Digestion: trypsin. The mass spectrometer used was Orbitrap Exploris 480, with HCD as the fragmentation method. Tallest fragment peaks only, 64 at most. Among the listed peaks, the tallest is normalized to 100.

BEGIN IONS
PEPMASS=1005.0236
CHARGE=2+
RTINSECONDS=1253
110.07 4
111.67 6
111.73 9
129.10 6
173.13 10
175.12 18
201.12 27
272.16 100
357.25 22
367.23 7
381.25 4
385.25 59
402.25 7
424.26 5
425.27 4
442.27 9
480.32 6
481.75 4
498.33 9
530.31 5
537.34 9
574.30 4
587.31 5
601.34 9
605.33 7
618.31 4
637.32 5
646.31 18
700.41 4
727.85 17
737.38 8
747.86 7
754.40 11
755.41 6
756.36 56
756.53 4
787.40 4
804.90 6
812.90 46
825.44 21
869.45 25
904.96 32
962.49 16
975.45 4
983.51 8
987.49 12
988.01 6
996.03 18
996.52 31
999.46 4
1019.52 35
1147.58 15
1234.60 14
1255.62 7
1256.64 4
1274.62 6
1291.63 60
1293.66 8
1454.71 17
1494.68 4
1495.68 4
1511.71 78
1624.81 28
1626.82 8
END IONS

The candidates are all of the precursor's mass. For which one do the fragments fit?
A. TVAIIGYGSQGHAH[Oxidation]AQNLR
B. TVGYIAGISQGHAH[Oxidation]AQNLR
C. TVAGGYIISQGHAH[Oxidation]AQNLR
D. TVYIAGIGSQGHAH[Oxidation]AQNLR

Candidate A: TVAIIGYGSQGHAH[Oxidation]AQNLR.

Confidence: fairly confident
Labelled peaks: 110.07 (immonium H); 173.13 (a2); 175.12 (y1); 201.12 (b2); 272.16 (b3); 357.25 (a4); 367.23 (b4-H2O); 385.25 (b4); 402.25 (y3); 480.32 (b5-H2O); 498.33 (b5); 530.31 (y4); 537.34 (b6-H2O); 601.34 (y5); 637.32 (y12-H2O^2); 646.31 (y12^2); 700.41 (b7-H2O); 727.85 (y13^2); 754.40 (y6); 756.36 (y14^2); 812.90 (y15^2); 825.44 (y7); 869.45 (y16^2); 904.96 (y17^2); 962.49 (y8); 996.03 (parent-H2O^2); 996.52 (parent-H2O^2 13C); 1019.52 (y9); 1147.58 (y10); 1234.60 (y11); 1291.63 (y12); 1454.71 (y13); 1494.68 (y14-NH3); 1495.68 (y14-NH3 13C); 1511.71 (y14); 1624.81 (y15)